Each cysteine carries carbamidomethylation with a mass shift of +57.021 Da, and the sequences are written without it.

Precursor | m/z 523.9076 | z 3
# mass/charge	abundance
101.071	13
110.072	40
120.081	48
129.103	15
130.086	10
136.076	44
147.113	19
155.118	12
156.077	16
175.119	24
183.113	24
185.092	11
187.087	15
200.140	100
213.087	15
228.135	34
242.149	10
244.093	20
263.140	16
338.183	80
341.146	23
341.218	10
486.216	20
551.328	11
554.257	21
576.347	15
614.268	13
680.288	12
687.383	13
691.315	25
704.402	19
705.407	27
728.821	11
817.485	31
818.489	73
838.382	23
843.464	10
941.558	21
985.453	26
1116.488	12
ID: IPDQMFFHTDYR [very strong, 99%]
Theoretical neutral mass: 1568.7082 Da; Bonds covered: 9 of 11; Observed mass: 1568.701 Da
Explained peaks: 175.119 y1 +R; 338.183 y2 +Y; 554.257 y4 +TD; 691.315 y5 +H; 838.382 y6 +F; 985.453 y7 +F; 1116.488 y8 +M; 680.288 y10²⁺ +DQ; 728.821 y11²⁺ +P; 486.216 y11³⁺; 614.268 y9-NH3²⁺; 341.146 internal PDQ; 101.071 imm Q; 110.072 imm H; 120.081 imm F; 136.076 imm Y

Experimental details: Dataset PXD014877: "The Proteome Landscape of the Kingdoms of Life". Sample conditions: organism: Gallus gallus; fraction: high-pH fraction 7. Protein cleavage by trypsin. Fragmentation by HCD; spectra measured on Q Exactive.